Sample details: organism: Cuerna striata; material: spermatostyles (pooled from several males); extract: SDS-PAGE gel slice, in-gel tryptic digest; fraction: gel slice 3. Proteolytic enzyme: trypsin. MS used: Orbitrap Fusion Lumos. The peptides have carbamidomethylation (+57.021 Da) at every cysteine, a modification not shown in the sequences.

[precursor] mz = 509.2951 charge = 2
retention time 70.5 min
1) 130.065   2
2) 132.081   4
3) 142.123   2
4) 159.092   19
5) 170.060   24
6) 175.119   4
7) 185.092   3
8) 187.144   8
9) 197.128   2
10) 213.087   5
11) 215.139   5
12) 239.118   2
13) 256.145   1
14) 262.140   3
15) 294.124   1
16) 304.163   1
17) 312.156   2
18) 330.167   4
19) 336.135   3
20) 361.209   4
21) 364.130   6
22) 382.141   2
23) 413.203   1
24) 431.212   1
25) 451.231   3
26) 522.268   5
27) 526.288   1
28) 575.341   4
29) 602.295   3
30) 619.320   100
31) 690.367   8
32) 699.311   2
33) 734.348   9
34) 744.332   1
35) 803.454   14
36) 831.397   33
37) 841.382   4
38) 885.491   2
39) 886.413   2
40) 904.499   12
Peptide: ITLDTIVDK (confident, 99%)
Mods: none
Calculated monoisotopic mass: 1016.5754 Da
Mass error: +0.3 ppm
Explained intensity: 19%
Bond coverage: 6 of 8
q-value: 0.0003
Source protein: EF-hand domain-containing protein (g.14727, A0A1B6FQP4)
Precursor neutral mass: 1016.576 Da
Residues the ladder does not order: T5-I6, D8-K9
Marked peaks:
y2: 262.140
y3: 361.209
y5: 575.341
y6: 690.367
y7: 803.454
y8: 904.499
b2: 215.139
b2-H2O: 197.128
b5-H2O: 526.288
a2: 187.144
Further peaks fit a co-eluting peptide: WPDPAFER [z=2] - y1 175.119, y2 304.163, y3 451.231, y4 522.268, y5 619.320, y6 734.348, y7 831.397